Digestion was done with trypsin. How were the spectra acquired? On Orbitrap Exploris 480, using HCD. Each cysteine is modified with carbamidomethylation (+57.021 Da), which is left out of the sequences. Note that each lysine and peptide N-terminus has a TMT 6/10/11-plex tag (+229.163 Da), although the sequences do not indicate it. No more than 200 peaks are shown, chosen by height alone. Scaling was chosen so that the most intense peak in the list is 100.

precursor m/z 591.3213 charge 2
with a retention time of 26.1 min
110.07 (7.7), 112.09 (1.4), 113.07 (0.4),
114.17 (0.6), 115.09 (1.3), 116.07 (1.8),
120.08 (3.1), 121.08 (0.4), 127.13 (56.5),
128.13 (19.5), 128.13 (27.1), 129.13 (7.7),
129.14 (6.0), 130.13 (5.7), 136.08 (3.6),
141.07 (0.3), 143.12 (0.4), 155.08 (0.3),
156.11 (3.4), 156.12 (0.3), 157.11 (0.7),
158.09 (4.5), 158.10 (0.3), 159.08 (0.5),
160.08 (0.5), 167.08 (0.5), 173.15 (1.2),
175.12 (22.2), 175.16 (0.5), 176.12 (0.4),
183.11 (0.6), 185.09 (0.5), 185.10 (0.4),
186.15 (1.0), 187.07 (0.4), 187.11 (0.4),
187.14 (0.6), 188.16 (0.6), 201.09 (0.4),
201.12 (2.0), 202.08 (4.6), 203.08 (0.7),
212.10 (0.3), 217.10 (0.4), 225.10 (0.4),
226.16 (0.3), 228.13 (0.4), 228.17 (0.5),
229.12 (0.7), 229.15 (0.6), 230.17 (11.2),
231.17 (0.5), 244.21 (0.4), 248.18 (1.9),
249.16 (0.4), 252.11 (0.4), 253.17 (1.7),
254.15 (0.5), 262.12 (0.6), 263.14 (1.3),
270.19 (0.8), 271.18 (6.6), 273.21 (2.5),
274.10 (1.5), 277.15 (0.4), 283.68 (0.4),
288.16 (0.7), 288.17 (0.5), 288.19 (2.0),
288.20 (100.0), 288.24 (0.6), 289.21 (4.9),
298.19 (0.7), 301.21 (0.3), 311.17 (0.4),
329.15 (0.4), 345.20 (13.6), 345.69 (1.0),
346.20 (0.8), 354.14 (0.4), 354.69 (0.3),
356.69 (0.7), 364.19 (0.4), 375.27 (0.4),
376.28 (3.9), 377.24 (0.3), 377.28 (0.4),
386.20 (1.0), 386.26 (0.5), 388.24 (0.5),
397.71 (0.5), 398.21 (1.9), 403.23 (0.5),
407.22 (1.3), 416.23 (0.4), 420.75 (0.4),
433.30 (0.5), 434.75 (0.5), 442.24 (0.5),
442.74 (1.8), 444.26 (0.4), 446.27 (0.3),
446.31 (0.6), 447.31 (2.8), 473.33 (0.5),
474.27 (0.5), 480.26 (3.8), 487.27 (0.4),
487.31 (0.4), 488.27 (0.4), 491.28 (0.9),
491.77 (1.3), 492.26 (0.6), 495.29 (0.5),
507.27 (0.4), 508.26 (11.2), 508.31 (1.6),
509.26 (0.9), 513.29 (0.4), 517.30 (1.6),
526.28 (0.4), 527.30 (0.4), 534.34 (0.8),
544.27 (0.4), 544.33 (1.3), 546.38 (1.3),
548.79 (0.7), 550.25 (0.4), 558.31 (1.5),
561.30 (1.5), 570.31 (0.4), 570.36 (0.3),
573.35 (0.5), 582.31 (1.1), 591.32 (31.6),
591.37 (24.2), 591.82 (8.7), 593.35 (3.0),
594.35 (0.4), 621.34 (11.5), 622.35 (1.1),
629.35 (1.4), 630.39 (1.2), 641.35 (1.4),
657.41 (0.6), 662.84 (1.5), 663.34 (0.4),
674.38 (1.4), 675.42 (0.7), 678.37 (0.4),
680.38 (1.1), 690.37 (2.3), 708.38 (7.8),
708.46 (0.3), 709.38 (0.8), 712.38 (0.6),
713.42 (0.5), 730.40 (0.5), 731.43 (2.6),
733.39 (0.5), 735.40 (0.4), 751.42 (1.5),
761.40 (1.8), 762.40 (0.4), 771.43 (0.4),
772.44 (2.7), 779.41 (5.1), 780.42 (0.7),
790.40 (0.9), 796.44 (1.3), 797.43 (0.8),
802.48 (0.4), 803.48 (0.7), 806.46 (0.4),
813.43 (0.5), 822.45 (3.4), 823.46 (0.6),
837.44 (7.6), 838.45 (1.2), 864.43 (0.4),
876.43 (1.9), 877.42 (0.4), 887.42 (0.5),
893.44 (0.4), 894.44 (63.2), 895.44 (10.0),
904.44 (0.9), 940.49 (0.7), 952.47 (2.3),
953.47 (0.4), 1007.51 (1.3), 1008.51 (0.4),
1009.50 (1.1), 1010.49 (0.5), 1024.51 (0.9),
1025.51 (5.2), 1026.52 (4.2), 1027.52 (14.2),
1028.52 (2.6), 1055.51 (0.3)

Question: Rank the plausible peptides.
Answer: DYLSADIR - 99%

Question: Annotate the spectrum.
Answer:
112.09 imm(R-NH3)
127.13 reporter
128.13 reporter
128.13 reporter
129.13 reporter
129.14 reporter
130.13 reporter
136.08 imm(Y)
141.07 internal SA-H2O
157.11 y1-H2O
158.09 y1-NH3
159.08 internal SA
175.12 y1
176.12 y1 isotope
183.11 internal LS-H2O
187.07 internal AD
201.12 internal LS
229.12 internal DI
230.17 intact tag
231.17 intact tag isotope
249.16 internal YL-CO
270.19 y2-H2O
271.18 y2-NH3
274.10 internal SAD
277.15 internal YL
288.20 y2
289.21 y2 isotope
345.20 b1
346.20 b1 isotope
364.19 internal YLS
386.20 y3-NH3
403.23 y3
474.27 y4
480.26 a2
508.26 b2
509.26 b2 isotope
544.27 y5-NH3
561.30 y5
582.31 precursor-H2O++
591.32 precursor++
591.82 precursor++ isotope
593.35 a3
594.35 a3 isotope
621.34 b3
622.35 b3 isotope
674.38 y6
680.38 a4
690.37 b4-H2O
708.38 b4
709.38 b4 isotope
751.42 a5
761.40 b5-H2O
762.40 b5-H2O isotope
779.41 b5
780.42 b5 isotope
837.44 y7
838.45 y7 isotope
876.43 b6-H2O
877.42 b6-H2O isotope
894.44 b6
895.44 b6 isotope
1007.51 b7

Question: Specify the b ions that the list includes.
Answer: b1, b2, b3, b4, b5, b6 and b7.

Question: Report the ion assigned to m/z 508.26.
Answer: The ion b2 accounts for m/z 508.26: the first 2 residues (DY), charge 1+.

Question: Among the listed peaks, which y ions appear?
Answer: y1, y2, y3, y4, y5, y6 and y7.

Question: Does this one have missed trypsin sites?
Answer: No missed sites.